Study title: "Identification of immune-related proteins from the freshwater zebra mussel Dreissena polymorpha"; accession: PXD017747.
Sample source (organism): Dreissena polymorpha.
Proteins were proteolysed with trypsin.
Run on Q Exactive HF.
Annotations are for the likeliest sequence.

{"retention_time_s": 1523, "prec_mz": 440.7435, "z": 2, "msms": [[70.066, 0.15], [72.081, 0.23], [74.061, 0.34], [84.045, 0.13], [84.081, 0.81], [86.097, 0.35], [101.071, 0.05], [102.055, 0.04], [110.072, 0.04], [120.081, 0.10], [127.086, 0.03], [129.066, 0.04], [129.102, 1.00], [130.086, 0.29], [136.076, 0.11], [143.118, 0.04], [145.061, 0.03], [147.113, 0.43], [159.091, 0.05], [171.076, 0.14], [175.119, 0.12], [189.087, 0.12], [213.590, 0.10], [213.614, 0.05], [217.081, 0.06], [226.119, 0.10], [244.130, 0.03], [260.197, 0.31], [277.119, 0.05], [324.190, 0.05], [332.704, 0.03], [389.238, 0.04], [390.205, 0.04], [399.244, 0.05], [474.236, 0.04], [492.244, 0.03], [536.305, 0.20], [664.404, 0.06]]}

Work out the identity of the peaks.
74.061 = a1 | 84.045 = Imm-E-H2O | 84.081 = Imm-K-NH3 | 86.097 = Imm-L/I | 102.055 = Imm-E | 120.081 = Imm-F | 129.102 = y1-H2O | 130.086 = y1-NH3 | 147.113 = y1 | 189.087 = a2 | 217.081 = b2 | 244.130 = internal-DK | 260.197 = y2 | 277.119 = internal-FE | 324.190 = y5-NH3++ | 332.704 = y5++ | 389.238 = y3 | 474.236 = b4-H2O | 492.244 = b4 | 536.305 = y4 | 664.404 = y5

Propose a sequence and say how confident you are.
TDKFELK
Est. probability: 99%

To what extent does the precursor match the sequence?
The calculated value is m/z 440.7424, and the resulting error is +2.6 ppm.

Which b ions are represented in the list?
b2 and b4.